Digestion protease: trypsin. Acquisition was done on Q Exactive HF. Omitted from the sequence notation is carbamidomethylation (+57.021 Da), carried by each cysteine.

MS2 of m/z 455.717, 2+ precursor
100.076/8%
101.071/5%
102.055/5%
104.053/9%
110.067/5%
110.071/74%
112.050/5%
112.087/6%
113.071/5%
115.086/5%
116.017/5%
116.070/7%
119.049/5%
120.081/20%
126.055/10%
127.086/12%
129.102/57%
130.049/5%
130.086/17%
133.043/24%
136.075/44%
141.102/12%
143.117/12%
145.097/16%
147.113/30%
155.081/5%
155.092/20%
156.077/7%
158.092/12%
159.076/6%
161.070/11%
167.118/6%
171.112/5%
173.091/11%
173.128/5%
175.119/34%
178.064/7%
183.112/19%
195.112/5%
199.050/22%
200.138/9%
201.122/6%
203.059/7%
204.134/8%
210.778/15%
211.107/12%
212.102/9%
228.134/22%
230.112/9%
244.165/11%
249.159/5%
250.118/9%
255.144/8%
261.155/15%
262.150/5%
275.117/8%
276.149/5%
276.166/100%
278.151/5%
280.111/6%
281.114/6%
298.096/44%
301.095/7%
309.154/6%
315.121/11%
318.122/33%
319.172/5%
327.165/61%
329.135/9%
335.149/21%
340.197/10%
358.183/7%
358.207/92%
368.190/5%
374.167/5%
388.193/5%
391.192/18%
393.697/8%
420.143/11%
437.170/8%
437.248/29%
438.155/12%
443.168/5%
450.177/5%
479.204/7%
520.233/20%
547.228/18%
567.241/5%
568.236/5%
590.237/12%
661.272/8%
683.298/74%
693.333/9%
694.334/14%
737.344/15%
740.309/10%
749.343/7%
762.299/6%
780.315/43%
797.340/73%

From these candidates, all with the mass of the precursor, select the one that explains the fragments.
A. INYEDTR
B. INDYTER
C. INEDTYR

Selected: A, INYEDTR. In terms of matched b and y ions, the counts are 7 for A, 4 for B and 4 for C.

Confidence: 99%
Assigned peaks:
175.119: y1
276.166: y2
683.298: y5
797.340: y6
228.134: b2
391.192: b3
520.233: b4
158.092: y1-NH3
780.315: y6-NH3
211.107: b2-NH3
374.167: b3-NH3
200.138: a2
102.055: imm. E
112.087: imm. R-NH3
136.075: imm. Y